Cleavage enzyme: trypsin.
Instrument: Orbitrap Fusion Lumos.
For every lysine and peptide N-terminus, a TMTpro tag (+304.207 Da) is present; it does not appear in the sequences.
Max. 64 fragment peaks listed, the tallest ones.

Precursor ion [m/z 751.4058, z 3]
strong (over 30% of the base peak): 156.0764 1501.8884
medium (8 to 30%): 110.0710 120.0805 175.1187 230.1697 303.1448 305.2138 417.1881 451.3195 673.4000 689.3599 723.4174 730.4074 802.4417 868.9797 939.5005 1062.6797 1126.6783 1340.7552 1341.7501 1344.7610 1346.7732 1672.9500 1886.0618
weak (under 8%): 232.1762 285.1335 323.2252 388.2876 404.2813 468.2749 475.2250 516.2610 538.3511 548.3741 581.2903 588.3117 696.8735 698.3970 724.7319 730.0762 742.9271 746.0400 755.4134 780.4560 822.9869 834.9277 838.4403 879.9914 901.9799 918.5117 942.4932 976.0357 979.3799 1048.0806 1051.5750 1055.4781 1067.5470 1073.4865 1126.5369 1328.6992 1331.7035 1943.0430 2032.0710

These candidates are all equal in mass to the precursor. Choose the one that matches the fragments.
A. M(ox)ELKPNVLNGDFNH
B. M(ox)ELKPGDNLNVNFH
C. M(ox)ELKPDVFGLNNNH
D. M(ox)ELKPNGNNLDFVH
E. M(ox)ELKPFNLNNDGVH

Select B (M(ox)ELKPGDNLNVNFH). Totals of matched b and y ions: 6 for A, 11 for B, 4 for C, 4 for D and 5 for E.

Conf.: firm
Peak assignments:
ion	m/z
imm(H)	110.0710
imm(F)	120.0805
y1	156.0764
y2-18	285.1335
y2	303.1448
tag ion	305.2138
y3	417.1881
y4	516.2610
b2	581.2903
b7(2+)	698.3970
prec-64(3+)	730.0762
b8(2+)	755.4134
b10(2+)	868.9797
b11(2+)	918.5117
b4-64	1062.6797
y10	1126.5369
b4	1126.6783
b10-64	1672.9500
b12-64	1886.0618